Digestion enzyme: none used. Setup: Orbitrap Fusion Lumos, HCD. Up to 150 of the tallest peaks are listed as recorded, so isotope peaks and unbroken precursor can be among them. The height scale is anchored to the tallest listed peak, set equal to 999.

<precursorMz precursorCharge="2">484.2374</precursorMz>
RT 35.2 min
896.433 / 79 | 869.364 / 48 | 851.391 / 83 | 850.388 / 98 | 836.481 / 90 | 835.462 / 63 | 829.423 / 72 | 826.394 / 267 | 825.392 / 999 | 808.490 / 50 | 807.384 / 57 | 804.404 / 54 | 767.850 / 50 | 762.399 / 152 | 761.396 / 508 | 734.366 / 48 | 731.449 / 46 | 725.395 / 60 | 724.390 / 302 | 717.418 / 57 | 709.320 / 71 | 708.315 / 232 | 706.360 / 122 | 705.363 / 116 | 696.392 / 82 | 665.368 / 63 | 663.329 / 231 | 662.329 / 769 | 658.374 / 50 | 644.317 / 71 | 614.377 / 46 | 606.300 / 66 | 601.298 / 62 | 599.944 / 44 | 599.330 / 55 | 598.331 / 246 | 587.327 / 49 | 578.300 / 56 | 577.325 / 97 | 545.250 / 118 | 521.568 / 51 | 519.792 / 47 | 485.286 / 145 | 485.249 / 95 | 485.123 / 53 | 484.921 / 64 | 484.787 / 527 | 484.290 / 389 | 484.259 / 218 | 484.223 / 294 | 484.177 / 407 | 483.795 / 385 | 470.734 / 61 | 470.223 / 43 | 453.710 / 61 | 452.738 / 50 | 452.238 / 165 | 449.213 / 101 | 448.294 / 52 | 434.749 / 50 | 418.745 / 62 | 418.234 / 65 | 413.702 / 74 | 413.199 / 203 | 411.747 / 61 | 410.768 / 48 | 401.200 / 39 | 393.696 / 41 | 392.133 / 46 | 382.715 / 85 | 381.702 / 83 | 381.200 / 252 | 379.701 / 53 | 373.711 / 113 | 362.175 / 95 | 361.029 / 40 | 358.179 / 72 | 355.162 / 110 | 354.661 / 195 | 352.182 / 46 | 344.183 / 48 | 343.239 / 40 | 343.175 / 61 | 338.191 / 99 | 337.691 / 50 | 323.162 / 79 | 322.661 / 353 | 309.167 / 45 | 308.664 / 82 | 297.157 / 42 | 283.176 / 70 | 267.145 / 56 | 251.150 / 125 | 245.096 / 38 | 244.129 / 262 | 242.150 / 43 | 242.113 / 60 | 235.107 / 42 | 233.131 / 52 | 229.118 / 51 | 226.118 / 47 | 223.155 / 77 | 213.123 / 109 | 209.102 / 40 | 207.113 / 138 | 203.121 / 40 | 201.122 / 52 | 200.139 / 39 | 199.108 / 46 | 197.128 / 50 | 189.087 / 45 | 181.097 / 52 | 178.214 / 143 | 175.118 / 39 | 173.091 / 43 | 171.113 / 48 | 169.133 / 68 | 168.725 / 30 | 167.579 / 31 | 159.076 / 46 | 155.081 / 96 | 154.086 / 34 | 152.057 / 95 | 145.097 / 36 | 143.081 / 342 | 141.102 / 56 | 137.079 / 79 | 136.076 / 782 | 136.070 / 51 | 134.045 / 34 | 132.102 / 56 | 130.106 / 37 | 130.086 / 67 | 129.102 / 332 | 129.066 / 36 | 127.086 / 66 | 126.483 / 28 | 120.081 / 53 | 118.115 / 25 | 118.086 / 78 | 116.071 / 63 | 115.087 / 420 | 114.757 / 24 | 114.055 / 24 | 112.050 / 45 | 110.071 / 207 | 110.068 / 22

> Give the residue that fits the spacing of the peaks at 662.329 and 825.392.
A gap of 163.063 fits tyrosine (Y), residue mass 163.063.

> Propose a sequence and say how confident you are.
* AAYGRSPM[+15.9949]V (confidence 0.99)

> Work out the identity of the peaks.
a2 115.087; y1 118.086; imm(Y) 136.076; imm(Y) isotope 137.079; b2 143.081; y2-CH4SO 201.122; y6-H2O(2+) 322.661; y6-H2O(2+) isotope 323.162; b7-H2O(2+) 343.175; b7(2+) 352.182; y3 362.175; y7-CH4SO(2+) 381.200; y7-CH4SO(2+) isotope 381.702; y7(2+) 413.199; y7(2+) isotope 413.702; precursor-CH4SO(2+) 452.238; precursor-CH4SO(2+) isotope 452.738; y6-CH4SO 598.331; y6-CH4SO isotope 599.330; b6 606.300; y6-H2O 644.317; y6 662.329; y6 isotope 663.329; y7-CH4SO 761.396; y7-CH4SO isotope 762.399; y7-H2O 807.384; y7 825.392; y7 isotope 826.394; b8 850.388; b8 isotope 851.391; y8 896.433

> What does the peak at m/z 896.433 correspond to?
m/z 896.433 is labelled y8, which refers to the last 8 residues (AYGRSPMV), charge 1+.